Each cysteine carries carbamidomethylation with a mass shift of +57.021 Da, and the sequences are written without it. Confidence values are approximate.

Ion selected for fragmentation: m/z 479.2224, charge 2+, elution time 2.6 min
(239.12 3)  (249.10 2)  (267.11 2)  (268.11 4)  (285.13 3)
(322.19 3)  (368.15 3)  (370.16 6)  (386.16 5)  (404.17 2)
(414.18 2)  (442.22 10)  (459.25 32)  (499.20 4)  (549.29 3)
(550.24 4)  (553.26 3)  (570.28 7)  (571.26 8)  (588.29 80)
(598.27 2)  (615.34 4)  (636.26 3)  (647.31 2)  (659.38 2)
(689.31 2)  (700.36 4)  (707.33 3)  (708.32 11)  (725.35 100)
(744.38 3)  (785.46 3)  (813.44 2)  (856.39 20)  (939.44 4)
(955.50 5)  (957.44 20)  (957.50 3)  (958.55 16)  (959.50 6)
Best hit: TMHEHFR
How sure: high
Mods: none | Elemental formula: C41H60N14O11S | Cleavages seen: 5 of 6 | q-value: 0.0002 | Neutral mass: 956.430 Da
Fragment assignments:
m/z 322.19: y2
m/z 459.25: y3
m/z 588.29: y4
m/z 725.35: y5
m/z 856.39: y6
m/z 370.16: b3
m/z 499.20: b4
m/z 636.26: b5
m/z 442.22: y3-NH3
m/z 570.28: y4-H2O
m/z 571.26: y4-NH3
m/z 708.32: y5-NH3
m/z 957.44: precursor
m/z 239.12: int. HE-CO
m/z 249.10: int. HE-H2O
m/z 267.11: int. HE
m/z 285.13: int. HF
m/z 386.16: int. HEH-H2O
m/z 404.17: int. HEH
m/z 414.18: int. EHF

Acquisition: Species sampled: Adineta vaga. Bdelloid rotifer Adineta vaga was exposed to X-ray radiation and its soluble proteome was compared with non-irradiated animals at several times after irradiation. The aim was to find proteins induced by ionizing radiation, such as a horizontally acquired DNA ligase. Conditions of this sample: material: whole animal soluble protein extract. The peptides come from proteins digested with trypsin. The instrument used was timsTOF Pro.